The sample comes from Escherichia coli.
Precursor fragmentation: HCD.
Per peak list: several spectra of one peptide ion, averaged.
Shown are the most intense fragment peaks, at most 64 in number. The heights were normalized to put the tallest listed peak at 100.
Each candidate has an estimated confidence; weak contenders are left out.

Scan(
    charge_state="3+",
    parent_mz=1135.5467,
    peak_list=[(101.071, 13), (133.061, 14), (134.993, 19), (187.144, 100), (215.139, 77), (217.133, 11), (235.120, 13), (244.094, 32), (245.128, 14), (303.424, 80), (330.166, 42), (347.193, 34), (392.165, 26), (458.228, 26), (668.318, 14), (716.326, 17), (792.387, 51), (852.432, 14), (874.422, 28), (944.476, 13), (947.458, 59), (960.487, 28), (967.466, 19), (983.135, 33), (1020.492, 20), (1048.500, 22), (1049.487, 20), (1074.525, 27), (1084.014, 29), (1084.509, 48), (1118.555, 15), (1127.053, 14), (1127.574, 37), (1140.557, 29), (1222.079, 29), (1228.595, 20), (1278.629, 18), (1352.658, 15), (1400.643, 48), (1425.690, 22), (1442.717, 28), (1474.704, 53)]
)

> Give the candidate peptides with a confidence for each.
TLDQPFM(+15.99)LYLAYNAPHLPNDNPAPEQYQK
Confidence: 99%

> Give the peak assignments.
101.071 = imm. Q; 187.144 = a2; 215.139 = b2; 217.133 = internal PF-CO; 235.120 = internal PH; 244.094 = internal DQ; 245.128 = internal PF; 330.166 = b3; 392.165 = internal PFM(+15.99); 458.228 = b4; 668.318 = internal PFM(+15.99)LY; 792.387 = y6; 874.422 = y15^2+; 960.487 = y8; 1048.500 = y18^2+; 1074.525 = y9; 1084.014 = y19^2+; 1084.509 = y19^2+ iso1; 1140.557 = y20^2+; 1222.079 = y21^2+; 1278.629 = y22^2+; 1400.643 = y12; 1425.690 = y24^2+

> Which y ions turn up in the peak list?
y6, y8, y9, y12, y15, y18, y19, y20, y21, y22 and y24.